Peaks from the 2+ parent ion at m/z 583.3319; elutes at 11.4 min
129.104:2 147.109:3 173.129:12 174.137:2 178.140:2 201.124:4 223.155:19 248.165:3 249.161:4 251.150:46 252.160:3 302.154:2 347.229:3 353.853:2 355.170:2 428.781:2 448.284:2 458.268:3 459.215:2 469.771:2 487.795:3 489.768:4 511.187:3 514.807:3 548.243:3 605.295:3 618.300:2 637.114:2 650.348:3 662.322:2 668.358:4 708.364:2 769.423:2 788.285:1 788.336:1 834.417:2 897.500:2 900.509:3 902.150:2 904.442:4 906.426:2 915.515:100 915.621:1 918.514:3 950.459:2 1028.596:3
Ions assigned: 129.104 -> y1-H2O, 173.129 -> int(TV-CO), 201.124 -> int(TV), 223.155 -> a2, 248.165 -> y2, 251.150 -> b2, 347.229 -> y3, 448.284 -> y4, 458.268 -> y8++, 514.807 -> y9++, 605.295 -> b5, 897.500 -> y8-H2O, 900.509 -> b8-H2O, 915.515 -> y8, 918.514 -> b8, 1028.596 -> y9
Candidate: HLPQEITVTK
How sure: 0.99
Modified residues: none | Error: -0.9 ppm | Intensity explained: 74% | Bonds covered: 6 of 9

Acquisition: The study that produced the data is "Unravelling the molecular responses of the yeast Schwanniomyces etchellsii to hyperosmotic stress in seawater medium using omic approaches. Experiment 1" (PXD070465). Recorded for this sample: organism: Schwanniomyces etchellsii; strain: CECT 11406; material: yeast cells. Proteins were subjected to digestion with trypsin. Spectrometer: TripleTOF 6600+.